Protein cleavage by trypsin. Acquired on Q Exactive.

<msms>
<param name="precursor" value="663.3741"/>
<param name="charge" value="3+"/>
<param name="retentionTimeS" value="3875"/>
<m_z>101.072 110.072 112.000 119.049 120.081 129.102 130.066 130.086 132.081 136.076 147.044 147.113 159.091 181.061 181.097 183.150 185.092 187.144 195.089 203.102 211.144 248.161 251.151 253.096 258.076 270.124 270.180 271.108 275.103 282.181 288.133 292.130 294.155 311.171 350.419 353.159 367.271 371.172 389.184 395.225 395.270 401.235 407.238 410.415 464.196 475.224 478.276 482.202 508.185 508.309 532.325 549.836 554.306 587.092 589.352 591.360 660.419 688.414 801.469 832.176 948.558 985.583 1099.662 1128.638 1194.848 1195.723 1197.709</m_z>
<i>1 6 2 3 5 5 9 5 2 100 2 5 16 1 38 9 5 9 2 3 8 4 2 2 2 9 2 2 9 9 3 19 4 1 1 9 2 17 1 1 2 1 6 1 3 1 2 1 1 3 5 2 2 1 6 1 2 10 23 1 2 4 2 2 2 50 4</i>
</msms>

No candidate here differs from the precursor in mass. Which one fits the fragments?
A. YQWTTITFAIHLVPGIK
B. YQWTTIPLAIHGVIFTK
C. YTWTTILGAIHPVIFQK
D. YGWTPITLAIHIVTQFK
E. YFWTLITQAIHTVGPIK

Pick B, YQWTTIPLAIHGVIFTK.

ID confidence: very high
Ions assigned: 136.076 = Imm-Y, 1195.723 = y11, 801.469 = y7, 292.130 = b2, 371.172 = internal-WTT-H2O, 159.091 = Imm-W, 282.181 = internal-PLA, 270.124 = internal-WT-H2O, 275.103 = b2-NH3, 183.150 = internal-IP-CO, 211.144 = internal-IP, 110.072 = Imm-H, 407.238 = internal-IHGV, 130.086 = y1-NH3, 532.325 = internal-PLAIH, 120.081 = Imm-F, 129.102 = y1-H2O, 147.113 = y1, 185.092 = internal-TT-H2O, 294.155 = internal-HGV, 248.161 = y2, 985.583 = y9, 203.102 = internal-TT, 288.133 = internal-WT, 508.309 = y4, 195.089 = internal-HG, 549.836 = y10++, 251.151 = internal-IH, 270.180 = internal-GVI, 395.225 = y3, 401.235 = y7++, 101.072 = Imm-Q, 389.184 = internal-WTT